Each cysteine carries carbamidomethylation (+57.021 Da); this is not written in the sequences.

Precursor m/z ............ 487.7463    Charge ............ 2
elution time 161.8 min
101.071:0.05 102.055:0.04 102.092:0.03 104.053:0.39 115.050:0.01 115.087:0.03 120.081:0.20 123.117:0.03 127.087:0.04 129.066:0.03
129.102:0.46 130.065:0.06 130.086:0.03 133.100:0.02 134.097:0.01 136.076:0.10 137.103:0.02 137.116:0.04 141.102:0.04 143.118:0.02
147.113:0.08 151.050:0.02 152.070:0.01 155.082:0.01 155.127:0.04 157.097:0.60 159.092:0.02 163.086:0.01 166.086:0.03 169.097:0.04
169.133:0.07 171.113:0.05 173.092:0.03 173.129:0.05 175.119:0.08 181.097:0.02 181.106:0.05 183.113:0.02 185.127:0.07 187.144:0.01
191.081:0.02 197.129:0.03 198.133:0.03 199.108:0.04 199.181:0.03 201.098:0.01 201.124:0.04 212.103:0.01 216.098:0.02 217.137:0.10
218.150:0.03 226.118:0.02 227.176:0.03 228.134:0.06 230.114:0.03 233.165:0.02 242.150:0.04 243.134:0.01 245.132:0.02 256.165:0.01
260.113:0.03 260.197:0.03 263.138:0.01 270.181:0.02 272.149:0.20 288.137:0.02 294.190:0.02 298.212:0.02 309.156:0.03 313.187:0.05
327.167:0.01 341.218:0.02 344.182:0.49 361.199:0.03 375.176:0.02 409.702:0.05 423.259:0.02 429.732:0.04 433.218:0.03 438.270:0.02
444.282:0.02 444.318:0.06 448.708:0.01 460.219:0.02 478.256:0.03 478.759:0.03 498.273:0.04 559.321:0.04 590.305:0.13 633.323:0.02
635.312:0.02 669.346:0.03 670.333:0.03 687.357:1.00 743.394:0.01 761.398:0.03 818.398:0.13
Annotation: 101.07 Imm-Q | 104.05 Imm-M | 129.10 a1 | 157.10 b1 | 159.09 Imm-W | 171.11 internal-PT-CO | 175.12 y1 | 181.10 internal-PT-H2O | 199.11 internal-PT | 212.10 internal-TQ-H2O | 230.11 internal-TQ | 288.14 b2 | 309.16 internal-PTQ-H2O | 327.17 internal-PTQ | 344.18 y5^2+ | 361.20 y2 | 409.70 y6^2+ | 590.31 y4 | 669.35 y5-H2O | 670.33 y5-NH3 | 687.36 y5 | 818.40 y6
Rank 1: [+43.0058]-LMPTQWR, 95%
Mods: carbamylation on the N-terminus
Elemental formula: C43H67N13O11S
Calculated mass: 973.4804 Da
Mass error: -2.4 ppm
Share of listed intensity explained: 58%
Bonds covered: 5 of 6
Protein match: Cell division cycle 5-like protein (CDC5L, Q99459)
Species: Homo sapiens
Precursor neutral mass: 973.478 Da
Residues the ladder does not order: T4-Q5

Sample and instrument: Sample: Homo sapiens. Recorded for this sample: material: cells; strain: 143B.TK- and its rho0 derivative (mixed); method: SILAC labelling, Q Exactive; silac mix: rho0 cells versus parental 143B.TK- cells. Proteolytic enzyme: trypsin. The spectra were recorded with HCD fragmentation.